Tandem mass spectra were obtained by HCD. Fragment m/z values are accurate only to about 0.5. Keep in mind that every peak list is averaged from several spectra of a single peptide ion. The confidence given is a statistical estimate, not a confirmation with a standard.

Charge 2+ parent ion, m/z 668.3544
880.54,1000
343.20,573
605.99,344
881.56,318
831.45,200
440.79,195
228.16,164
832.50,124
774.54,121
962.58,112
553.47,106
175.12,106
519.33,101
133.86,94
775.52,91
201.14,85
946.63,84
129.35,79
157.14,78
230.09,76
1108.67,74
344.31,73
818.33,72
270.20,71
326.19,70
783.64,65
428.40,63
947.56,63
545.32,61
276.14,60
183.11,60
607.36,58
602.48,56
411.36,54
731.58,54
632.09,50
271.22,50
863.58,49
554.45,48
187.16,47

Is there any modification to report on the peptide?
No, none.

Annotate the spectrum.
880.54	y7
343.20	b3
881.56	y7 M+1
440.79	y7^2+
228.16	b2
553.47	y4
175.12	y1
157.14	y1-H2O
1108.67	y9
326.19	b3-NH3
428.40	a4
863.58	y7-NH3
554.45	y4 M+1

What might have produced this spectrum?
1. LNDIPTEHIQR	high, 99%

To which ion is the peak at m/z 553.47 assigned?
At m/z 553.47: y4, corresponding to the last 4 residues (HIQR), charge 1+.